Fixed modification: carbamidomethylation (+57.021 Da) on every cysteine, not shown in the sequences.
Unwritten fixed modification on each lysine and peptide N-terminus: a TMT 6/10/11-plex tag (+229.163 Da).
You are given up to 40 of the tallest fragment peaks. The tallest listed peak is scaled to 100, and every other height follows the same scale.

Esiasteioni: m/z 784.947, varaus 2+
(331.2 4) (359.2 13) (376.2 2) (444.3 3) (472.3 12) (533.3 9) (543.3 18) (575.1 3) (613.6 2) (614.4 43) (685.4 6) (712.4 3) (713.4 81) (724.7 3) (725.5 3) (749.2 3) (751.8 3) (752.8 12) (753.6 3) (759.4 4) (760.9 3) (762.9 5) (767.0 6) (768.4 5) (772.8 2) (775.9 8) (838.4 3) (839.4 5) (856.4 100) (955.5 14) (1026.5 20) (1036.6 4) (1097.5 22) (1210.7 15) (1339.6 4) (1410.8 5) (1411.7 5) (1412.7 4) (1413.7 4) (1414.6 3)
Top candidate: ELAAVPPELTGSR (99%)
Modified residues: only the fixed ones
Elemental formula: C66[13C]4H118N17[15N]O22
Calculated monoisotopic mass: 1567.8773 Da
Bonds covered: 7 of 12
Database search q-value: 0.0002
Neutral mass: 1567.879 Da
Order not fixed by the main ion series: P7-E8, L9-R13
Interpreted peaks:
(331.2 4)(a1) (359.2 13)(b1) (376.2 2)(?) (444.3 3)(a2) (472.3 12)(b2) (533.3 9)(y5) (543.3 18)(b3) (575.1 3)(?) (613.6 2)(?) (614.4 43)(b4) (685.4 6)(a5) (712.4 3)(?) (713.4 81)(b5) (724.7 3)(?) (725.5 3)(?) (749.2 3)(?) (751.8 3)(?) (752.8 12)(?) (753.6 3)(?) (759.4 4)(y7) (760.9 3)(?) (762.9 5)(?) (767.0 6)(?) (768.4 5)(?) (772.8 2)(?) (775.9 8)(precursor-H2O^2) (838.4 3)(y8-H2O) (839.4 5)(y8-NH3) (856.4 100)(y8) (955.5 14)(y9) (1026.5 20)(y10) (1036.6 4)(b8) (1097.5 22)(y11) (1210.7 15)(y12) (1339.6 4)(?) (1410.8 5)(?) (1411.7 5)(?) (1412.7 4)(?) (1413.7 4)(?) (1414.6 3)(?)

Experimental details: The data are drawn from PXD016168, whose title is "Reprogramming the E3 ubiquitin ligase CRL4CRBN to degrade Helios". The sample was obtained from Homo sapiens. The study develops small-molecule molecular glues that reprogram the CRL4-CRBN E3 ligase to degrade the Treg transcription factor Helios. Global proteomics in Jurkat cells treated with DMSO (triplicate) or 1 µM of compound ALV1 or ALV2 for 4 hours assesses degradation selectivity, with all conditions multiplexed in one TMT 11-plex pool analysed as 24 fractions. Recorded for this sample: run type: fraction series; strain: Jurkat; material: cells; health: T-cell acute lymphoblastic leukemia cell line; time: 4 hours; tmt channels: vehicle (DMSO) x3, ALV1 1 µM, ALV2 1 µM; fraction: 4. Digestion enzyme: trypsin. Fragmentation was carried out by CID, with Orbitrap Fusion Lumos as the instrument. MS2 resolution: low (0.5 m/z tolerance).